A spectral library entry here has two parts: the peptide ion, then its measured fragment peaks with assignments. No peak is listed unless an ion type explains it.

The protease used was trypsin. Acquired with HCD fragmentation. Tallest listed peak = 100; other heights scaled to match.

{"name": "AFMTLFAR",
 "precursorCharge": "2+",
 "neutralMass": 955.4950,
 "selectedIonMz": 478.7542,
 "ms2": [[120.081, 100, "imm. F"], [158.093, 3, "y(1)-NH3+"], [175.120, 14, "y(1)+"], [191.119, 40, "a(2)+"], [197.129, 3, "TL-H2O internal"], [215.140, 3, "TL internal"], [219.114, 17, "b(2)+"], [233.166, 5, "LF-CO internal"], [261.159, 3, "LF internal"], [376.196, 4, "y(3)-NH3+"], [393.230, 7, "y(3)+"], [506.314, 10, "y(4)+"], [607.358, 29, "y(5)+"], [720.387, 5, "y(6)-H2O+"], [738.399, 33, "y(6)+"], [885.477, 3, "y(7)+"]]}
Match probability: 99%

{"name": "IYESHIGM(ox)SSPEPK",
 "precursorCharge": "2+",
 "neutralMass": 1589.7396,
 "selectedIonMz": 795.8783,
 "ms2": [[110.072, 51, "imm. H"], [129.103, 73, "y(1)-H2O+"], [130.087, 11, "y(1)-NH3+"], [136.076, 58, "imm. Y"], [147.114, 31, "y(1)+"], [226.156, 18, "y(2)-H2O+"], [244.166, 100, "y(2)+"], [249.161, 34, "a(2)+"], [277.156, 21, "b(2)+"], [470.264, 18, "y(4)+"], [602.295, 21, "a(5)+"], [612.283, 12, "b(5)-H2O+"], [630.289, 24, "b(5)+"], [715.381, 11, "a(6)+"], [739.344, 10, "y(13)++"], [743.375, 22, "b(6)+"], [784.388, 36, "y(8)-CH4SO+"], [786.876, 49, "parent-H2O++"], [848.385, 25, "y(8)+"], [961.472, 20, "y(9)+"], [1283.597, 14, "b(12)-CH4SO+"], [1347.593, 13, "b(12)+"]]}
Match probability: 99%

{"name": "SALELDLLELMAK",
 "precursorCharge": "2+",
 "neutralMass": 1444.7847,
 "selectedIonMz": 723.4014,
 "ms2": [[129.103, 17, "y(1)-H2O+"], [130.087, 11, "y(1)-NH3+"], [131.082, 64, "a(2)+"], [147.114, 24, "y(1)+"], [157.134, 16, "AL-CO internal"], [159.077, 95, "b(2)+"], [185.130, 13, "AL internal"], [199.182, 4, "LL-CO internal"], [200.140, 6, "y(2)-H2O+"], [201.124, 8, "y(2)-NH3+"], [215.140, 58, "LE-CO internal"], [218.151, 38, "y(2)+"], [225.124, 7, "LE-H2O internal"], [227.177, 7, "LL internal"], [229.119, 14, "LD internal"], [243.135, 100, "LE internal"], [245.134, 5, "LM internal"], [254.151, 13, "b(3)-H2O+"], [272.162, 73, "b(3)+"], [314.172, 8, "ALE internal"], [342.207, 20, "LDL internal"], [349.192, 45, "y(3)+"], [356.220, 32, "LEL internal"], [358.164, 14, "ELD internal"], [373.210, 12, "a(4)+"], [374.176, 5, "ELM internal"], [383.193, 14, "b(4)-H2O+"], [401.205, 35, "b(4)+"], [455.289, 5, "LDLL internal"], [462.277, 44, "y(4)+"], [469.303, 4, "LLEL internal"], [471.247, 49, "LELD internal"], [514.287, 5, "b(5)+"], [573.311, 7, "y(5)-H2O+"], [591.319, 40, "y(5)+"], [611.312, 4, "b(6)-H2O+"], [629.317, 6, "b(6)+"], [704.404, 42, "y(6)+"], [817.487, 34, "y(7)+"], [932.516, 69, "y(8)+"], [1045.601, 69, "y(9)+"], [1156.630, 9, "y(10)-H2O+"], [1174.642, 42, "y(10)+"], [1287.735, 8, "y(11)+"]]}
Match probability: 99%

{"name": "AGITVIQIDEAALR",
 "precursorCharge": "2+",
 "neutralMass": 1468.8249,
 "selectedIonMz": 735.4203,
 "ms2": [[158.093, 2, "y(1)-NH3+"], [173.129, 15, "TV-CO internal"], [175.120, 12, "y(1)+"], [183.114, 6, "TV-H2O internal"], [185.165, 3, "VI-CO internal"], [197.130, 5, "IT-H2O internal"], [201.125, 14, "TV internal"], [213.161, 3, "VI internal"], [214.156, 6, "a(3)+"], [215.139, 8, "IT internal"], [242.151, 22, "b(3)+"], [254.151, 11, "GIT-H2O internal"], [271.179, 3, "y(2)-NH3+"], [272.162, 8, "GIT internal"], [288.204, 2, "y(2)+"], [296.198, 8, "ITV-H2O internal"], [314.210, 4, "ITV internal"], [315.207, 3, "a(4)+"], [325.188, 44, "b(4)-H2O+"], [341.220, 2, "VIQ internal"], [343.199, 21, "b(4)+"], [359.243, 4, "y(3)+"], [371.233, 3, "GITV internal"], [414.273, 12, "a(5)+"], [424.257, 29, "b(5)-H2O+"], [430.280, 12, "y(4)+"], [442.268, 16, "b(5)+"], [449.244, 3, "y(8)-H2O++"], [537.342, 3, "b(6)-H2O+"], [555.355, 3, "b(6)+"], [559.322, 23, "y(5)+"], [674.349, 27, "y(6)+"], [787.433, 37, "y(7)+"], [898.472, 13, "y(8)-NH3+"], [915.493, 73, "y(8)+"], [1028.577, 100, "y(9)+"], [1127.649, 28, "y(10)+"], [1228.696, 19, "y(11)+"]]}
Match probability: 99%